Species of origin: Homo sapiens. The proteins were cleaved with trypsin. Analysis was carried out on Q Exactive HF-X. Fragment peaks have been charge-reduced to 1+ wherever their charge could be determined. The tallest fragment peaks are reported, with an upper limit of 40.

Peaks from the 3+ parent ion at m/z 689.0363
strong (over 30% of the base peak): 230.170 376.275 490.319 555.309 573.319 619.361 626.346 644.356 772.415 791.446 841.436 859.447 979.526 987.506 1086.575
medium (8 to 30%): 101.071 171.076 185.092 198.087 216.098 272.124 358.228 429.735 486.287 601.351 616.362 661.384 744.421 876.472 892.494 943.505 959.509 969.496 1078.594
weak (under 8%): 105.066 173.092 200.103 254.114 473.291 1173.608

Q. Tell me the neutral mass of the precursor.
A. Subtract 1.00728 from the m/z and multiply the result by 3: 2064.087 Da.

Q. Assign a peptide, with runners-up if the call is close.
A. [+229.1629]-QQSAQSQVSTTAENK[+229.1629]
Confidence in the match: 99%

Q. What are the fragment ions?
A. 772.415 is b5; 644.356 is b4; 619.361 is y3; 490.319 is y2; 230.170 is whole tag; 987.506 is b7; 573.319 is b3; 859.447 is b6; 626.346 is b4-H2O; 555.309 is b3-H2O; 841.436 is b6-H2O; 376.275 is y1; 979.526 is y7; 791.446 is y5; 1086.575 is b8; 216.098 is int. QS; 101.071 is immonium Q; 486.287 is b2; 969.496 is b7-H2O; 892.494 is y6; 358.228 is b1; 959.509 is a7; 198.087 is int. QS-H2O; 744.421 is a5; 1078.594 is y8; 601.351 is y3-H2O; 616.362 is a4; 1173.608 is b9; 173.092 is int. TA; 200.103 is int. AQ; 473.291 is y2-NH3